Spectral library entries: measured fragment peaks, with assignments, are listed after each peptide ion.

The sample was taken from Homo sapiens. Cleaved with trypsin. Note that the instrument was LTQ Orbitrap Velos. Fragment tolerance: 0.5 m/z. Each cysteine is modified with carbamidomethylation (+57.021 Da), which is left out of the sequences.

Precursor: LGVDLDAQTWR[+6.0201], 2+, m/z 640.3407
```text
mz 217.0 intens 43,
mz 218.1 intens 11,
mz 245.1 intens 45,
mz 246.0 intens 10,
mz 367.1 intens 42,
mz 376.1 intens 12,
mz 385.1 intens 44 (b4),
mz 399.2 intens 22,
mz 405.3 intens 15,
mz 452.2 intens 15,
mz 453.2 intens 13,
mz 468.2 intens 67 (y3),
mz 469.3 intens 16 (y3 M+1),
mz 470.2 intens 31 (a5),
mz 498.2 intens 42 (b5),
mz 524.3 intens 29,
mz 525.3 intens 28,
mz 526.4 intens 26,
mz 540.2 intens 40,
mz 555.3 intens 50 (y9^2+),
mz 558.1 intens 137,
mz 596.3 intens 74 (y4),
mz 607.6 intens 53,
mz 613.2 intens 59 (b6),
mz 621.3 intens 86,
mz 622.3 intens 142,
mz 630.5 intens 111,
mz 631.4 intens 182 (prec-H2O^2+),
mz 667.3 intens 106 (y5),
mz 684.3 intens 29 (b7),
mz 685.3 intens 24,
mz 695.5 intens 12,
mz 730.6 intens 65,
mz 731.5 intens 37,
mz 759.5 intens 35,
mz 760.4 intens 20,
mz 767.4 intens 21,
mz 781.4 intens 20,
mz 782.3 intens 204 (y6),
mz 783.3 intens 54 (y6 M+1),
mz 812.3 intens 29 (b8),
mz 829.5 intens 22,
mz 836.5 intens 999,
mz 837.4 intens 342,
mz 838.3 intens 45,
mz 894.5 intens 12,
mz 895.4 intens 84 (y7),
mz 896.3 intens 30,
mz 903.2 intens 13,
mz 910.0 intens 27,
mz 913.3 intens 19,
mz 937.4 intens 14,
mz 983.5 intens 13,
mz 1010.4 intens 106 (y8),
mz 1011.3 intens 36 (y8 M+1),
mz 1037.5 intens 10,
mz 1050.4 intens 13,
mz 1109.4 intens 12,
mz 1166.4 intens 15
```
Chance of being right: 99%

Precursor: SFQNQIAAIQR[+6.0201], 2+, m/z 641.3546
```text
mz 181.1 intens 12 (y1),
mz 185.1 intens 18,
mz 199.1 intens 12,
mz 201.1 intens 19,
mz 202.1 intens 11,
mz 207.1 intens 39 (a2),
mz 211.1 intens 14,
mz 213.2 intens 43,
mz 215.1 intens 14,
mz 216.1 intens 21,
mz 217.1 intens 16,
mz 225.1 intens 24,
mz 226.1 intens 21,
mz 229.1 intens 25,
mz 230.1 intens 16,
mz 231.1 intens 12,
mz 232.1 intens 13,
mz 233.1 intens 23,
mz 235.1 intens 29 (b2),
mz 242.1 intens 20,
mz 243.1 intens 32,
mz 244.1 intens 19,
mz 245.1 intens 13,
mz 246.2 intens 42,
mz 247.1 intens 12,
mz 248.1 intens 12,
mz 249.2 intens 19,
mz 282.1 intens 141,
mz 283.2 intens 35,
mz 306.2 intens 38,
mz 309.1 intens 285 (y2),
mz 324.1 intens 51,
mz 326.3 intens 41,
mz 330.1 intens 53,
mz 348.1 intens 62,
mz 359.2 intens 40,
mz 363.1 intens 57 (b3),
mz 364.2 intens 41,
mz 381.2 intens 70,
mz 411.3 intens 53,
mz 415.5 intens 49,
mz 422.3 intens 394 (y3),
mz 439.3 intens 63,
mz 440.3 intens 60,
mz 493.3 intens 766 (y4),
mz 500.3 intens 227,
mz 510.3 intens 128,
mz 515.4 intens 258,
mz 524.3 intens 586 (y9^2+),
mz 560.1 intens 314,
mz 564.3 intens 999 (y5),
mz 578.6 intens 385,
mz 579.4 intens 536,
mz 605.4 intens 732,
mz 623.4 intens 636,
mz 628.6 intens 372,
mz 629.5 intens 376,
mz 631.6 intens 719,
mz 632.5 intens 612,
mz 677.4 intens 552 (y6),
mz 684.3 intens 107,
mz 697.4 intens 150,
mz 700.3 intens 111 (b6-H2O),
mz 701.3 intens 244 (b6-NH3),
mz 711.6 intens 196,
mz 718.3 intens 364 (b6),
mz 771.4 intens 261,
mz 772.3 intens 247,
mz 789.4 intens 319 (b7),
mz 800.4 intens 249,
mz 805.4 intens 182 (y7),
mz 826.4 intens 196,
mz 834.6 intens 194,
mz 839.6 intens 206,
mz 860.2 intens 270,
mz 892.0 intens 198,
mz 893.1 intens 112,
mz 894.4 intens 126,
mz 895.6 intens 104,
mz 919.5 intens 350 (y8),
mz 955.4 intens 122 (b9-H2O),
mz 956.4 intens 158 (b9-NH3),
mz 973.4 intens 317 (b9),
mz 974.4 intens 101 (b9 M+1),
mz 981.4 intens 100,
mz 982.4 intens 66,
mz 999.5 intens 61,
mz 1030.4 intens 46,
mz 1047.5 intens 86 (y9),
mz 1051.4 intens 52,
mz 1068.4 intens 60,
mz 1069.5 intens 43,
mz 1084.5 intens 30 (b10-NH3),
mz 1092.5 intens 31,
mz 1101.4 intens 114 (b10),
mz 1102.5 intens 39 (b10 M+1),
mz 1104.5 intens 25,
mz 1161.6 intens 12,
mz 1178.6 intens 11,
mz 1262.6 intens 16
```
Chance of being right: 99%